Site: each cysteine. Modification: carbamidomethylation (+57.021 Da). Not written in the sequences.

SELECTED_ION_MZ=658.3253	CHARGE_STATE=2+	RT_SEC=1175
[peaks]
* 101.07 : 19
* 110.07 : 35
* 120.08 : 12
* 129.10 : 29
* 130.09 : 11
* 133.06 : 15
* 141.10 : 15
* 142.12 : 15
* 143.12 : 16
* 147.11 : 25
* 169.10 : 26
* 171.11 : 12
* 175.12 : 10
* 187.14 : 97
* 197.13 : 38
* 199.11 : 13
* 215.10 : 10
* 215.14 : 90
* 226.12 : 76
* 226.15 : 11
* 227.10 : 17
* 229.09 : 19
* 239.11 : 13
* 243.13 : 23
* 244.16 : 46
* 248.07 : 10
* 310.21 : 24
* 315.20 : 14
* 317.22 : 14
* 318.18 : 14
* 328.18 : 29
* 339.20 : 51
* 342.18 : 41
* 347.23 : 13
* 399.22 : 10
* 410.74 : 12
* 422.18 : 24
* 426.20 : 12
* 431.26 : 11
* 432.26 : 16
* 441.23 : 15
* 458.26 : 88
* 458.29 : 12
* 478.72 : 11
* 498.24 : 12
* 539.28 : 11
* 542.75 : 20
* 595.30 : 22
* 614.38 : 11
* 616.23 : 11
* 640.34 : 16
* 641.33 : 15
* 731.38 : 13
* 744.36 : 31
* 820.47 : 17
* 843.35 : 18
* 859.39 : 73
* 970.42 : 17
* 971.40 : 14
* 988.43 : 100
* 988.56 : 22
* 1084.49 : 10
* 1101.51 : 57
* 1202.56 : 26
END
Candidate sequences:
1. ITIEDSNNNAPK	99%
PTMs: none; Molecular formula: C54H90N16O22; Matched intensity: 50%; Cleavages seen: 8 of 11; Protein: Protocadherin-like protein (LOC116305383, A0A6P8IZC5); Protein positions: 235-246; Precursor neutral mass: 1314.636 Da; Residues whose order the peaks leave open: S6-N9
Assignments:
- 147.11: y1
- 244.16: y2
- 315.20: y3
- 744.36: y7
- 859.39: y8
- 988.43: y9
- 1101.51: y10
- 1202.56: y11
- 215.14: b2
- 129.10: y1-H2O
- 130.09: y1-NH3
- 226.15: y2-H2O
- 970.42: y9-H2O
- 971.40: y9-NH3
- 1084.49: y10-NH3
- 542.75: y10-NH3++
- 197.13: b2-H2O
- 310.21: b3-H2O
- 187.14: a2
- 141.10: internal AP-CO
- 169.10: internal AP
- 229.09: internal NN
- 243.13: internal IE

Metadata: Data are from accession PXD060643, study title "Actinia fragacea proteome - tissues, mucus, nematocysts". The sample was obtained from Actinia fragacea. Recorded for this sample: extract: SDT buffer protein extract, trypsin digest. Protein cleavage by trypsin. MS2 spectra: HCD, acquired on Q Exactive HF.